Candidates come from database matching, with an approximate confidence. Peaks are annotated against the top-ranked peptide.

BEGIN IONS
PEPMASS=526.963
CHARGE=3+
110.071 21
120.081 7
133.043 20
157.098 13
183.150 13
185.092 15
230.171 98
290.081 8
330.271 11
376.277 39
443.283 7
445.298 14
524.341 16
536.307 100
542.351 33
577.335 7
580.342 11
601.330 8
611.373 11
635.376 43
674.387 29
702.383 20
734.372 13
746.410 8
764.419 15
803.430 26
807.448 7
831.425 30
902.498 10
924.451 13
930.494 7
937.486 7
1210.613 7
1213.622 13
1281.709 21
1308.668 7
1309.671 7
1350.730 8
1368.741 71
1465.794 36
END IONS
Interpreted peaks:
y1 +K(tmt) 376.277
y2 +C(cam) 536.307
y3 +V 635.376
y4 +E 764.419
y5 +C(cam) 924.451
y6 +K(tmt) 1281.709
y7 +S 1368.741
y8 +P 1465.794
y4-H2O 746.410
y7-H2O 1350.730
a2 183.150
int PS-CO 157.098
int PS 185.092
int C(cam)E 290.081
int SK(tmt) 445.298
int PSK(tmt)-H2O 524.341
int PSK(tmt) 542.351
int PSK(tmt)C(cam) 702.383
int SK(tmt)C(cam)E 734.372
int PSK(tmt)C(cam)E 831.425
int PSK(tmt)C(cam)EV 930.494
imm C(cam) 133.043
tag ion 230.171
Rank 1: LPSK(tmt)C(cam)EVC(cam)K(tmt) [very high]
Modifications: a TMT 6/10/11-plex tag on K4, carbamidomethylation on C5, carbamidomethylation on C8 and a TMT 6/10/11-plex tag on K9 | Formula: C62[13C]8H121N15[15N]2O19S2 | Intensity explained: 77% | Bonds covered: 8 of 8 | Measured neutral mass: 1577.867 Da | Order not fixed by the main ion series: none

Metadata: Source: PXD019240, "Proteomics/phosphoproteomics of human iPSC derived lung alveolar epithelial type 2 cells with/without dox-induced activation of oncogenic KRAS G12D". Organism of origin: Homo sapiens. Conditions of this sample: strain: iPSC line with NKX2-1 GFP and SFTPC tdTomato reporters; material: iPSC-derived alveolar epithelial type 2 cells; genotype: doxycycline-inducible KRAS G12D in AAVS1; extract: whole proteome; tmt mix: doxycycline vs vehicle. Digestion of the proteins employed trypsin. Acquisition was done on Q Exactive HF-X. Multiply charged fragments may be listed at their singly charged m/z, since the data were charge-deconvoluted.